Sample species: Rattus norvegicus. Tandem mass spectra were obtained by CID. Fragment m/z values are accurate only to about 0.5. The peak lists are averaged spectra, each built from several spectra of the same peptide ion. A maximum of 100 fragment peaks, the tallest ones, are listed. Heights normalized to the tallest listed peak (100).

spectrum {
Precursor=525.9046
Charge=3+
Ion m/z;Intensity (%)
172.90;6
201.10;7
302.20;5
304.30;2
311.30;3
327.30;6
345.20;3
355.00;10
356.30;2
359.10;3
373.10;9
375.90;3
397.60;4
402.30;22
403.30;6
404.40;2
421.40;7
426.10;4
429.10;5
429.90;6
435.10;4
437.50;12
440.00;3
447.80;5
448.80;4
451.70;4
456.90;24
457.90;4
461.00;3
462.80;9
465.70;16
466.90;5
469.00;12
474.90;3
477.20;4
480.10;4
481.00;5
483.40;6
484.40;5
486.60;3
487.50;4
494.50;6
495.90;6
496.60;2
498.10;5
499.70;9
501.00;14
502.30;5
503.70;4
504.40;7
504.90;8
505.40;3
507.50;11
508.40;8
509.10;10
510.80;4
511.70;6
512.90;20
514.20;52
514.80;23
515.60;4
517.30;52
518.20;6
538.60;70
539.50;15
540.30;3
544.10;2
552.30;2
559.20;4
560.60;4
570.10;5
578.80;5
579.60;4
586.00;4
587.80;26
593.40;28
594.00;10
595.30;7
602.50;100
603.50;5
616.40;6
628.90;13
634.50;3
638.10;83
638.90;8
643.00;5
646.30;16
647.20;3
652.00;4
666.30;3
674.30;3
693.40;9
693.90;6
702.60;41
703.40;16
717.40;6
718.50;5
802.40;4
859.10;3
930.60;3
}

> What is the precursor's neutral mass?
Multiplying (m/z − 1.00728) by 3 gives a neutral mass of 1574.692 Da.

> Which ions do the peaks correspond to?
402.30 -> y4, 517.30 -> y5, 646.30 -> y6, 717.40 -> y7, 437.50 -> y8^2, 538.60 -> y10^2, 602.50 -> y11^2, 638.10 -> y12^2, 702.60 -> y13^2, 302.20 -> b3, 373.10 -> b4, 465.70 -> b9^2, 587.80 -> b11^2, 593.40 -> y11-H2O^2, 628.90 -> y12-H2O^2, 355.00 -> b4-H2O, 456.90 -> b9-H2O^2, 501.00 -> b5 or y14-H2O^3, 403.30 -> y4 M+1, 518.20 -> y5 M+1, 647.20 -> y6 M+1

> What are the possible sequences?
GDEAQSDRAEDGAVR
Chance of being right: 99%
Competing matches: -

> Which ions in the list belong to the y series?
y4, y5, y6, y7, y8, y10, y11, y12 and y13.

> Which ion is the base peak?
Peak at m/z 602.50, assigned y11^2: the last 11 residues (QSDRAEDGAVR), charge 2+.